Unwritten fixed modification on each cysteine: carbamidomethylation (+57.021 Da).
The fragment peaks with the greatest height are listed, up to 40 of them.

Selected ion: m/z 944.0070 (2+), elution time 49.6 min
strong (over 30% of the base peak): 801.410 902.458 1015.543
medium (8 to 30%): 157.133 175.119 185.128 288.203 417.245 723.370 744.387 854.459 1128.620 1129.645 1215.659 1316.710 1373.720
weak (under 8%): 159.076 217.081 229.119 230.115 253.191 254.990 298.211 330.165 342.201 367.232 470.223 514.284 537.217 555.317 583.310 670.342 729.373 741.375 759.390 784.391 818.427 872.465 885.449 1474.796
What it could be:
1) AILDTGTSLITGPTEEIR | 0.99
Modifications: none | Calculated monoisotopic mass: 1885.9997 Da | Precursor mass error: -0.1 ppm | Intensity explained: 89% | Cleavages seen: 14 of 17 | Source protein: Napsin-A (NAPSA, O96009) | Location: 280-297 | Observed mass: 1885.999 Da | Residues the ladder does not order: A1-I2, P13-E15
Identified fragments:
ion	m/z
a2	157.133
int(TG)	159.076
y1	175.119
b2	185.128
int(DT)	217.081
int(LD)	229.119
y2	288.203
b3	298.211
int(LDT)	330.165
int(ILD)	342.201
y3	417.245
b5	514.284
y14-NH3^2	729.373
b8-H2O	741.375
y6	744.387
b8	759.390
y7-NH3	784.391
y7	801.410
b9-H2O	854.459
b9	872.465
y8	902.458
y9	1015.543
y10	1128.620
y11	1215.659
y12	1316.710
y13	1373.720
y14	1474.796

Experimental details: The sample analysed here came from Homo sapiens. Fragmentation was done with HCD.